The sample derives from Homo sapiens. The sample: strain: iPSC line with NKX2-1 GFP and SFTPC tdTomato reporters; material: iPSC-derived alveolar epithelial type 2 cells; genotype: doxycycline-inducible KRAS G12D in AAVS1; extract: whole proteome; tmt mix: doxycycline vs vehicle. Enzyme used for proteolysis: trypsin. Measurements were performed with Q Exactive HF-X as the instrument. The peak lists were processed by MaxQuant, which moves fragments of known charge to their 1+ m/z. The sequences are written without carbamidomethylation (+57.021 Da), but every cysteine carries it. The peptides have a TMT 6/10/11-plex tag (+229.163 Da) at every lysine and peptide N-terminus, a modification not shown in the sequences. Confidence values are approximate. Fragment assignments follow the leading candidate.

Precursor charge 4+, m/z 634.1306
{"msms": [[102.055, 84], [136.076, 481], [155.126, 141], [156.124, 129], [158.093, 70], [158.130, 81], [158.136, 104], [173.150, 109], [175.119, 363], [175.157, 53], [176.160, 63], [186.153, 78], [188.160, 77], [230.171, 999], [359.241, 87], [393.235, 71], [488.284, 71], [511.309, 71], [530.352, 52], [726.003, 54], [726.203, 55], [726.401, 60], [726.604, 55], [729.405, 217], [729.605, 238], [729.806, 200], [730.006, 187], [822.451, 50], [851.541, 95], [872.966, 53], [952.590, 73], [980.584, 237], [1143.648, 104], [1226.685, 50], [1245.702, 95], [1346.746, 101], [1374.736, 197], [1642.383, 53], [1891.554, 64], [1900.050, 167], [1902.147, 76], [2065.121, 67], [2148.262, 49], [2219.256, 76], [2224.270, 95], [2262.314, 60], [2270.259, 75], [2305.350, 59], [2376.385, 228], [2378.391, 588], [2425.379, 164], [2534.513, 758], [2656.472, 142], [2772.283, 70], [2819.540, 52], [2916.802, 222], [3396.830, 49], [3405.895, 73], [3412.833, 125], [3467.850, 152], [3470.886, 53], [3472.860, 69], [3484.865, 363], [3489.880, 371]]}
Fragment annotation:
| m/z | ion |
|---|---|
| 530.352 | y3 +GPK |
| 102.055 | imm E |
| 230.171 | cleaved tag |
Top candidate: MVCEQKLLKGEGPK - 60%
Neutral mass: 2532.493 Da